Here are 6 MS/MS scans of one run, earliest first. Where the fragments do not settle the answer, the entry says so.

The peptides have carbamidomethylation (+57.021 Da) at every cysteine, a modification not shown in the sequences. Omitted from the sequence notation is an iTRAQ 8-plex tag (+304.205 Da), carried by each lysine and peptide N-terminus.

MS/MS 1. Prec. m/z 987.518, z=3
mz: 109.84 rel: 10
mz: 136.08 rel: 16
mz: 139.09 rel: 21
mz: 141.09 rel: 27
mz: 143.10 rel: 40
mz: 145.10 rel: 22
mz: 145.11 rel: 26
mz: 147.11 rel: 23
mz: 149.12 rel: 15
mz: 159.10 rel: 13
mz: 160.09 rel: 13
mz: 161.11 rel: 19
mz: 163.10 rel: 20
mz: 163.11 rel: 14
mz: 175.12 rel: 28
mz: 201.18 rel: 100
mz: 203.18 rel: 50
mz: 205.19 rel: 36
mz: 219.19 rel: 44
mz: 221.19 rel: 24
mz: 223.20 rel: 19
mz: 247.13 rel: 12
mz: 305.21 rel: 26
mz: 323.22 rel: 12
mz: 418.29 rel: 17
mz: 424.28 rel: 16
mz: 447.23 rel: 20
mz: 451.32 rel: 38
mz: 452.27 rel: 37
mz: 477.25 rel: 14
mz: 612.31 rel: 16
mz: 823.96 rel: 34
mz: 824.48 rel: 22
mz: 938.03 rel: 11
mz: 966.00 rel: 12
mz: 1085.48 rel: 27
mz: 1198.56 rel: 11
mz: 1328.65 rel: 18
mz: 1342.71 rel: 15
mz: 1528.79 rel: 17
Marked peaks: 451.32 y(1)+ +K | 823.96 y(12)++ | 452.27 b(1)+ +F | 612.31 b(2)+ +C | 1085.48 b(7)+ | 1198.56 b(8)+ +I | 424.28 a(1)+ | 305.21 cleaved tag
Call: FCAGETDIN[+0.9840]NASRPISVEELK via the M+1 peak [low, 55%]; or FCAGETDINNASRPISVEELK via the M+2 peak [very low, 20%]; or FCAGETDINN[+0.9840]ASRPISVEELK via the M+1 peak [very low, 5%]; or anything else [very low, 20%]

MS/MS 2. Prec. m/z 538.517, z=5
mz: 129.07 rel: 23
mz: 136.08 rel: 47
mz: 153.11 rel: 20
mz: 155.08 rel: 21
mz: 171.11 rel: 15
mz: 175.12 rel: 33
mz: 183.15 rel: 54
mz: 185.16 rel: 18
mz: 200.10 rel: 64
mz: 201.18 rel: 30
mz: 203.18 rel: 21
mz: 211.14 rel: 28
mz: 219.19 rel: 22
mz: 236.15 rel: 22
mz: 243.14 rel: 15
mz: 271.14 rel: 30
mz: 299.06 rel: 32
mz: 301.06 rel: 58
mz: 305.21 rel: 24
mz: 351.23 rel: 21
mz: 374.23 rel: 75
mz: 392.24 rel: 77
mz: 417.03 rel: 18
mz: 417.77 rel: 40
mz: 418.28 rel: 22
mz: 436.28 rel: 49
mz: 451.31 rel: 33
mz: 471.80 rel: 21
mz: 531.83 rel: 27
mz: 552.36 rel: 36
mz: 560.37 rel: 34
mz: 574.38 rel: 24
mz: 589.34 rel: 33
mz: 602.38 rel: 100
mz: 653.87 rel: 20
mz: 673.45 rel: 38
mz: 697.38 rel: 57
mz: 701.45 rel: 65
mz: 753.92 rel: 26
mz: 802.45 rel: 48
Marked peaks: 175.12 y(1)+ +R | 417.77 y(4)++ +NIK | 531.83 y(6)++ +ID | 589.34 y(7)++ +D | 653.87 y(8)++ +E | 697.38 y(9)++ +S | 753.92 y(10)++ +L | 802.45 y(11)++ +P | 392.24 b(1)+ +S | 602.38 b(3)+ +PL | 701.45 b(4)+ +V | 574.38 a(3)+ | 673.45 a(4)+ | 200.10 int GAA | 271.14 int GAAA
Call: SPLVIGAAAPLSEDIDNIKR via the M+1 peak [high, 99%]
Molecular formula: C105[13C]14H203N31[15N]2O36
Share of listed intensity explained: 47%
Order not shown by the fragments: P2-L3, I5-A9, I15-D16, N17-K19

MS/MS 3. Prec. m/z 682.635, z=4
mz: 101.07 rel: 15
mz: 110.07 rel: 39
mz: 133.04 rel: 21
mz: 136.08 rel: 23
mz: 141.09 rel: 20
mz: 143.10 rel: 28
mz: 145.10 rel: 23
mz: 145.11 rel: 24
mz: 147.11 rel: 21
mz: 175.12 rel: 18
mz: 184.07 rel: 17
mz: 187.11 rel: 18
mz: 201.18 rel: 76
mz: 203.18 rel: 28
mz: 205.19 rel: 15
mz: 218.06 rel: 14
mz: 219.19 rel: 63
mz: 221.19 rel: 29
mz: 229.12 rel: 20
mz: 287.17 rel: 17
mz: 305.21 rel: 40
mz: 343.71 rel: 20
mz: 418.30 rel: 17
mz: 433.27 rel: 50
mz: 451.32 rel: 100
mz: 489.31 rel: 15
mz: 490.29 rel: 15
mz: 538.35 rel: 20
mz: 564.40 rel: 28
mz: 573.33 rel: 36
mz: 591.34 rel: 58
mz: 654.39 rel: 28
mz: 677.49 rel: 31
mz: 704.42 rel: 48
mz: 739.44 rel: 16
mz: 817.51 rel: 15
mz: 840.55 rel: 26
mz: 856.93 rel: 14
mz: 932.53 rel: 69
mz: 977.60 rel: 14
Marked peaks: 451.32 y(1)+ +K | 564.40 y(2)+ +L | 677.49 y(3)+ +L | 840.55 y(4)+ +Y | 977.60 y(5)+ +H | 489.31 y(5)++ | 654.39 y(9)++ | 739.44 y(11)++ +GL | 433.27 b(1)+ +Q | 490.29 b(2)+ +G | 591.34 b(3)+ +T | 704.42 b(4)+ +I | 817.51 b(5)+ +L | 932.53 b(6)+ +D | 573.33 b(3)-H2O+ | 218.06 int GC | 229.12 int LD | 101.07 Imm-Q | 110.07 Imm-H | 133.04 Imm-C(cam) | 136.08 Imm-Y | 305.21 cleaved tag
Call: QGTILDVGCGLGATTHYLLK via the M+2 peak [high, 99%]
Molecular formula: C107[13C]14H201N31[15N]2O35S
Share of listed intensity explained: 61%
Order not shown by the fragments: V7-C9, G10-L11, G12-T15

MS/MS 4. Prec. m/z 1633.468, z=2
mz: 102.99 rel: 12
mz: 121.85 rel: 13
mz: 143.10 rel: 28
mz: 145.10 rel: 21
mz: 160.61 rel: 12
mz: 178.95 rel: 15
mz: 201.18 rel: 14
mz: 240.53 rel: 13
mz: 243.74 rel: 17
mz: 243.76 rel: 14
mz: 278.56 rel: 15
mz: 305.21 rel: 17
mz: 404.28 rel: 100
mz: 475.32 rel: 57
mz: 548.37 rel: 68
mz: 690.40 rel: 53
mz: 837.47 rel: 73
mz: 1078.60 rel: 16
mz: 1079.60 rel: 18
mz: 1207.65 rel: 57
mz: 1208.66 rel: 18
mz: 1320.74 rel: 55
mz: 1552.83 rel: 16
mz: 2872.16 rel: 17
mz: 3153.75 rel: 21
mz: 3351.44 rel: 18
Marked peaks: 548.37 y(2)+ +PK | 404.28 b(1)+ +V | 475.32 b(2)+ +A | 690.40 b(4)+ +SQ | 837.47 b(5)+ +F | 1078.60 b(7)+ +LQ | 1207.65 b(8)+ +E | 1320.74 b(9)+ +L | 305.21 cleaved tag | 1079.60 b(7)+ M+1
Call: VASQFLQELPPELLTSNLKPK via the M+1 peak [fairly high, 85%]; or anything else [very low, 15%]
Molecular formula: C129[13C]21H250N35[15N]3O41
Share of listed intensity explained: 66%
Order not shown by the fragments: S3-Q4, L6-Q7, P10-K19, P20-K21

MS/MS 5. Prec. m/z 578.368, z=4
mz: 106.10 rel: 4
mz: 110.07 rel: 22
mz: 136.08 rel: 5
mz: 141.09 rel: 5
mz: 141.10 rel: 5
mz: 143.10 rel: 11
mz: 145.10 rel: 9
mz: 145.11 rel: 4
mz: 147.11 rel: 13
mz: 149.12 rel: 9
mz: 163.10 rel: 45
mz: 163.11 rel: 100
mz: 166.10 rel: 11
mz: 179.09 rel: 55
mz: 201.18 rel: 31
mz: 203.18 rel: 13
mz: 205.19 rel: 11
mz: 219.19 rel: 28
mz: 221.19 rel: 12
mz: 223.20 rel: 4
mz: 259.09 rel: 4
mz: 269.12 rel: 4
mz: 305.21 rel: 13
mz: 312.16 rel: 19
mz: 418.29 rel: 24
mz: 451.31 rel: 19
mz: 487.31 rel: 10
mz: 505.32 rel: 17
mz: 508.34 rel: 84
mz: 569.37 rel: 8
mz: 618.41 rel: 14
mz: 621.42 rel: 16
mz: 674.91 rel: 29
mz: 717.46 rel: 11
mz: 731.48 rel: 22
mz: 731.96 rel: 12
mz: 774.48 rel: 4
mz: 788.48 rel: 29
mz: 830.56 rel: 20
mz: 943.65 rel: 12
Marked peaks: 451.31 y(1)+ +K | 508.34 y(2)+ +G | 621.42 y(3)+ +L | 418.29 b(1)+ +L | 505.32 b(2)+ +S | 618.41 b(3)+ +I | 731.48 b(4)+ +L | 830.56 b(5)+ +V | 943.65 b(6)+ +L | 569.37 b(8)++ +HG | 674.91 b(10)++ +PN | 788.48 b(12)++ +LN | 487.31 b(2)-H2O+ | 269.12 int GPN | 110.07 Imm-H | 305.21 cleaved tag
Call: LSILVLHGPNLNLLGK via the M+1 peak [high, 99%]
Molecular formula: C93[13C]14H185N27[15N]2O26
Share of listed intensity explained: 45%
Order not shown by the fragments: H7-G8, P9-N10, L11-N12

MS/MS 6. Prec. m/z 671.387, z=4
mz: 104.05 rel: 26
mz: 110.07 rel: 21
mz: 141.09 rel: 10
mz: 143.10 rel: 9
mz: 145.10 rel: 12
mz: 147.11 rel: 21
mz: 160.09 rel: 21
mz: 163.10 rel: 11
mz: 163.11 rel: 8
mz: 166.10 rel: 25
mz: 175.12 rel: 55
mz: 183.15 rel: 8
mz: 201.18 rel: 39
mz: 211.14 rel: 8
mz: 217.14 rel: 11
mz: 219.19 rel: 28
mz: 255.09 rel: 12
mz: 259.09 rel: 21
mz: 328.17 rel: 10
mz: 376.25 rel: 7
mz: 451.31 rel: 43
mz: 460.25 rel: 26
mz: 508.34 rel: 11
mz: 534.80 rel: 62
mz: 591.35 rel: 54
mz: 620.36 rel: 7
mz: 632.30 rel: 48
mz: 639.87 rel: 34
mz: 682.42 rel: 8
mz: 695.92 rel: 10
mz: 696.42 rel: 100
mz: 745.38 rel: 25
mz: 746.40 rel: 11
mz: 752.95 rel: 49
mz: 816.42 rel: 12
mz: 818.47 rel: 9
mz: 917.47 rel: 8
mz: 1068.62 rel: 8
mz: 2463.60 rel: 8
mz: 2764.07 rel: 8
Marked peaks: 175.12 y(1)+ +R | 460.25 y(4)+ +VAD | 632.30 y(6)+ +GD | 745.38 y(7)+ +L | 816.42 y(8)+ +A | 917.47 y(9)+ +T | 1068.62 b(4)+ | 534.80 b(4)++ | 591.35 b(5)++ +I | 639.87 b(6)++ +P | 696.42 b(7)++ +I | 752.95 b(8)++ +I | 183.15 int IP-CO | 211.14 int IP | 104.05 Imm-M
Call: KESDIPIIM[+15.9949]LTALGDVADR via the M+1 peak [fairly high, 90%]
Molecular formula: C103[13C]14H201N29[15N]2O37S
Share of listed intensity explained: 58%
Order not shown by the fragments: K1-D4, M9-L10, G14-D15, V16-D18

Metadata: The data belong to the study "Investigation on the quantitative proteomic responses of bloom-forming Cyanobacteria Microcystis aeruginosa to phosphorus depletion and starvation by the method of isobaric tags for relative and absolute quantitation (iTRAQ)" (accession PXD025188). Sample species: Microcystis aeruginosa. Cells ground in liquid nitrogen, TCA/acetone precipitation, SDT lysis, FASP trypsin digestion, 8-plex iTRAQ labelling, pooled, SCX fractionation into 15 fractions, C18 nanoLC-MS/MS (60 min) on Q Exactive, positive mode, top-10 HCD. Sample conditions: strain: FACHB-905; material: cells; medium: BG-11 with varied phosphorus; time: 7 days; mixed conditions: phosphorus 5.4 mg/L (2 replicates), 0.054 mg/L (3 replicates), 0 mg/L (3 replicates); fraction: SCX fraction 10. Proteins were digested with trypsin. Spectra from Q Exactive HF, fragmentation method HCD.